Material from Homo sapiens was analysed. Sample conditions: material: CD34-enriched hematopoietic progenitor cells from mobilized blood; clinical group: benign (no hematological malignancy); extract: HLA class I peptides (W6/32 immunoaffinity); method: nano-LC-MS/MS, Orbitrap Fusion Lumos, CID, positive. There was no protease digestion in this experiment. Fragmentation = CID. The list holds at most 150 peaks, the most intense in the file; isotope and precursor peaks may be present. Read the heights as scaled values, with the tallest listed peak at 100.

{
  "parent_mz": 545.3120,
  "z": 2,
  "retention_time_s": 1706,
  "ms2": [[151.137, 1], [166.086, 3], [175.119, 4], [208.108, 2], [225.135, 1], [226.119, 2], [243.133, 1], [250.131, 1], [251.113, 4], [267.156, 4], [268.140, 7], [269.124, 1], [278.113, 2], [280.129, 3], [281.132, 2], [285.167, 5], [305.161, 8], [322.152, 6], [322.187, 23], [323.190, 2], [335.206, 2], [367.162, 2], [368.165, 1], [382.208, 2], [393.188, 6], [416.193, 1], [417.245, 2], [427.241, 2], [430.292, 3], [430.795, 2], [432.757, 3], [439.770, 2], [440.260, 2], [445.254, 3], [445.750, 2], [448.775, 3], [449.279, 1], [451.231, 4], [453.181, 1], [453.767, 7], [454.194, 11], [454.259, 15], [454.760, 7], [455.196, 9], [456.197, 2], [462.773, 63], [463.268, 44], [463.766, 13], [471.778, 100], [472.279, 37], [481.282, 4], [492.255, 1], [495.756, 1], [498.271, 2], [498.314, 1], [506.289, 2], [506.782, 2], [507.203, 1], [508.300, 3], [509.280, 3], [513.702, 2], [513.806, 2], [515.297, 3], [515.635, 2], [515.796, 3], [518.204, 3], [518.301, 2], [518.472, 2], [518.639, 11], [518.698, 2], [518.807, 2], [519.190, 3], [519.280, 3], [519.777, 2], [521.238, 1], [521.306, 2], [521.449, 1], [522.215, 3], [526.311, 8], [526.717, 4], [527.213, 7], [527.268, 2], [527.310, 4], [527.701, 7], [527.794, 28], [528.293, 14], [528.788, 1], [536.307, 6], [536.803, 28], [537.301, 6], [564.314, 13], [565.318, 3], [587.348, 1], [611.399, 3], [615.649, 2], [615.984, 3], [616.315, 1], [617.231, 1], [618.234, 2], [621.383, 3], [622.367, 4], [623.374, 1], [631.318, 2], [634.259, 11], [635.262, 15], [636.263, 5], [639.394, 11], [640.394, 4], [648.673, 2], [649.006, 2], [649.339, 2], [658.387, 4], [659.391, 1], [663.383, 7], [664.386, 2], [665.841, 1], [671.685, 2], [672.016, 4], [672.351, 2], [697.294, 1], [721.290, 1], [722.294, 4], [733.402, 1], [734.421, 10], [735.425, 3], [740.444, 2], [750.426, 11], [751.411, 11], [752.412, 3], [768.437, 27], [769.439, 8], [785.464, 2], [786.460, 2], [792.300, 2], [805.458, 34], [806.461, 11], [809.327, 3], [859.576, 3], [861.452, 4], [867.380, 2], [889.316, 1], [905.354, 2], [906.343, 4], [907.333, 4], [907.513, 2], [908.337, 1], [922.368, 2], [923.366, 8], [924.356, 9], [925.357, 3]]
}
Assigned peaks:
166.086  y1 +F
322.187  y2 +R
451.231  y3 +E
564.314  y4 +I
663.383  y5 +V
734.421  y6 +A
805.458  y7 +A
481.282  y8++ +R
285.167  b2 +QR
427.241  b4 +AA
526.311  b5 +V
639.394  b6 +I
768.437  b7 +E
462.773  b8++ +R
305.161  y2-NH3
267.156  b2-H2O
268.140  b2-NH3
508.300  b5-H2O
509.280  b5-NH3
621.383  b6-H2O
622.367  b6-NH3
750.426  b7-H2O
751.411  b7-NH3
907.513  b8-NH3
453.767  b8-H2O++
454.259  b8-NH3++
498.314  a5
611.399  a6
740.444  a7
536.307  prec-H2O++
536.803  prec-NH3++
243.133  IE internal
323.190  y2 isotope
454.760  b8-NH3++ isotope
537.301  prec-NH3++ isotope
565.318  y4 isotope
623.374  b6-NH3 isotope
640.394  b6 isotope
664.386  y5 isotope
735.425  y6 isotope
752.412  b7-NH3 isotope
769.439  b7 isotope
806.461  y7 isotope
Best hit: QRAAVIERF, probability 99%
Molecular formula: C48H80N16O13; Precursor mass error: +0.3 ppm; Intensity explained: 42%; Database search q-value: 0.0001; Observed mass: 1088.609 Da; Order not shown by the fragments: none
Likely also present: NYNNQSSNF (2+), giving b2 278.113, y2 280.129, y3 367.162, y4 454.194, b5 634.259, b6 721.290, b8 922.368